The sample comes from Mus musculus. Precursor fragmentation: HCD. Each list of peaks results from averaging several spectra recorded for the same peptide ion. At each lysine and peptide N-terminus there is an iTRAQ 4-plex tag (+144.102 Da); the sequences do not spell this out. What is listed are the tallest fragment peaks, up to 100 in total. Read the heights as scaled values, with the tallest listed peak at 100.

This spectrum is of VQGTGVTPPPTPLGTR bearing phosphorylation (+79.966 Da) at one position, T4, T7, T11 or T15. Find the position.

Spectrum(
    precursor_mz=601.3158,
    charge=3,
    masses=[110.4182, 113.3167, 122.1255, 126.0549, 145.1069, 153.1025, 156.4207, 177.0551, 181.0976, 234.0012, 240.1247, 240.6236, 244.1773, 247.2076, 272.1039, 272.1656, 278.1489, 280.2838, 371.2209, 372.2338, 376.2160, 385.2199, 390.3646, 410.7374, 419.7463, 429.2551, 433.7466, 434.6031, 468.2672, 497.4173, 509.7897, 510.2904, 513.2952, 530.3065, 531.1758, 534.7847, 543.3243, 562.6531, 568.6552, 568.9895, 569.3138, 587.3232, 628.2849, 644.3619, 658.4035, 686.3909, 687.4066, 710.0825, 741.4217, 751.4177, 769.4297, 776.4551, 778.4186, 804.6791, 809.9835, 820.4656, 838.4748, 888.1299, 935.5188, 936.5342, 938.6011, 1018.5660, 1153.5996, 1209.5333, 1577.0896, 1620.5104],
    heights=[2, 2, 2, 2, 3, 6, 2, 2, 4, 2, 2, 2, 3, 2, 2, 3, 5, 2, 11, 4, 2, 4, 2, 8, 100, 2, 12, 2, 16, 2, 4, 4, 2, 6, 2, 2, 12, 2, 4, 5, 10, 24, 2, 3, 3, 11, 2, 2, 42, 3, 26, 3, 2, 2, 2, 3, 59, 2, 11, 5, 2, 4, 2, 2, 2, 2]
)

b_4 at 530.3065, b_5 at 587.3232 and b_6 at 686.3909 can be matched with the modification on T7, but not with it on T4. Fits T7, not T11: y_8^2 at 419.7463, y_7 at 741.4217 and y_8 at 838.4748. Supporting ion data: y_8^2 at 419.7463, y_7 at 741.4217 and y_8 at 838.4748. Fit: T7, not T15. The site of modification is T7; the peptide is VQGTGVT(+79.97)PPPTPLGTR.

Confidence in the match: high
Peaks accounted for: [(419.7463, "y_8^2"), (838.4748, "y_8"), (741.4217, "y_7"), (769.4297, "b_7-98"), (587.3232, "b_5"), (468.2672, "y_9^2"), (543.3243, "y_5"), (935.5188, "y_9"), (371.2209, "y_7^2"), (686.3909, "b_6"), (569.3138, "b_5-18"), (410.7374, "y_8-18^2"), (530.3065, "b_4"), (936.5342, "y_9+i"), (568.9895, "prec-98^3+i"), (1018.5660, "y_10-98"), (510.2904, "y_10-98^2+i"), (568.6552, "prec-98^3"), (509.7897, "y_10-98^2"), (372.2338, "b_2"), (820.4656, "y_8-18"), (658.4035, "a_6"), (272.1656, "y_5^2"), (244.1773, "b_1"), (644.3619, "y_6"), (145.1069, "cleaved tag"), (429.2551, "b_3")]